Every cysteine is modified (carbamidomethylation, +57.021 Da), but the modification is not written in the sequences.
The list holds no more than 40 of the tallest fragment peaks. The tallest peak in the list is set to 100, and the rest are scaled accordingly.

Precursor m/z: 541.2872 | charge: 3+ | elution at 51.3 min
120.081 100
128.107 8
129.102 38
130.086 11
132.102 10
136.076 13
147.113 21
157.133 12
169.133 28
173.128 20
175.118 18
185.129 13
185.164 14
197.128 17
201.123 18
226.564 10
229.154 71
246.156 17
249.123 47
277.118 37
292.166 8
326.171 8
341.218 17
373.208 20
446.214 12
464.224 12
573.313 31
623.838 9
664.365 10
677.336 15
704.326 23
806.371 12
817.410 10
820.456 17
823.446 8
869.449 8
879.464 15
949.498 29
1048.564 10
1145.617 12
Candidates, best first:
1) FEVTPVEGVYKPEK, 99%
Modifications: none
Formula: C76H116N16O23
Explained intensity: 62%
Bonds covered: 9 of 13
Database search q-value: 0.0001
Species: Fervidobacterium pennivorans
Precursor neutral mass: 1620.840 Da
Peak annotations: 120.081: imm F; 249.123: a2; 129.102: y1-H2O; 277.118: b2; 573.313: y10^2; 949.498: y8; 169.133: internal PV-CO; 147.113: y1; 373.208: y3; 173.128: internal VT-CO; 201.123: internal VT; 820.456: y7; 197.128: internal PV; 136.076: imm Y; 1145.617: y10; 130.086: y1-NH3; 1048.564: y9; 664.365: y5; 623.838: y11^2; 292.166: internal YK; 326.171: internal PVE

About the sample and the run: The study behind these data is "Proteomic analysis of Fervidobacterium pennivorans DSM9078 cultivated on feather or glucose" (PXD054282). Sample organism: Fervidobacterium pennivorans DSM 9078. Sample details: strain: DSM 9078; genome: CP003260. The protein sample was treated with trypsin for digestion. Acquired on Orbitrap Exploris 480.